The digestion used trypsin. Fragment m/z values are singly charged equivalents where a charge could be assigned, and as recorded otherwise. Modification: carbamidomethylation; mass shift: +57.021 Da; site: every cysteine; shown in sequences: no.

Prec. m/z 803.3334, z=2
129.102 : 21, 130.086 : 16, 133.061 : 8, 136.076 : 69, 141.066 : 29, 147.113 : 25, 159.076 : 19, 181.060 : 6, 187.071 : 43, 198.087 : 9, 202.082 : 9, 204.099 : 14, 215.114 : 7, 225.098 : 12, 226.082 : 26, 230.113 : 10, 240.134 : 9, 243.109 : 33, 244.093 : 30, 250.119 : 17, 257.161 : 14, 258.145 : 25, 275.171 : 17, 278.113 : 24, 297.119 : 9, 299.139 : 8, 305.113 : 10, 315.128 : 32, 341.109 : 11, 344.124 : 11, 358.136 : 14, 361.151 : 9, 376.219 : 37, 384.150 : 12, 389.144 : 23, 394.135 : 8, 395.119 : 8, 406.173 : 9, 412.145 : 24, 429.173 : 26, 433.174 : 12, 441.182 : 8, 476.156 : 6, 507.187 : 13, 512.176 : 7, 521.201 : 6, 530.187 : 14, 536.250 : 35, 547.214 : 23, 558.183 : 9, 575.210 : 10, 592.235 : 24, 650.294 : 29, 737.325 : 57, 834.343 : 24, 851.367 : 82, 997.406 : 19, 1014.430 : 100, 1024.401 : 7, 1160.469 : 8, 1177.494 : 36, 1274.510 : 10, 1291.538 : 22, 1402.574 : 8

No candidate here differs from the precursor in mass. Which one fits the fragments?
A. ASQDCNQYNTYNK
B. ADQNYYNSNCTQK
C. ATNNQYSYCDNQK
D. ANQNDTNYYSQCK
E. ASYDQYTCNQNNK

B fits best. Matches (b and y ions) = 2 for A, 14 for B, 2 for C, 1 for D and 2 for E.

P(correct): 99%
Annotated peaks: 147.113 -> y1; 275.171 -> y2; 376.219 -> y3; 536.250 -> y4; 650.294 -> y5; 737.325 -> y6; 851.367 -> y7; 1014.430 -> y8; 1177.494 -> y9; 1291.538 -> y10; 187.071 -> b2; 315.128 -> b3; 429.173 -> b4; 592.235 -> b5; 129.102 -> y1-H2O; 130.086 -> y1-NH3; 257.161 -> y2-H2O; 258.145 -> y2-NH3; 834.343 -> y7-NH3; 997.406 -> y8-NH3; 1160.469 -> y9-NH3; 1274.510 -> y10-NH3; 1402.574 -> y11-NH3; 297.119 -> b3-H2O; 412.145 -> b4-NH3; 575.210 -> b5-NH3; 159.076 -> a2; 202.082 -> int(NS); 215.114 -> int(QN-CO); 230.113 -> int(TQ); 243.109 -> int(QN); 244.093 -> int(DQ); 250.119 -> int(NY-CO); 278.113 -> int(NY); 358.136 -> int(DQN); 406.173 -> int(QNY); 476.156 -> int(NSNC); 521.201 -> int(DQNY); 136.076 -> imm. Y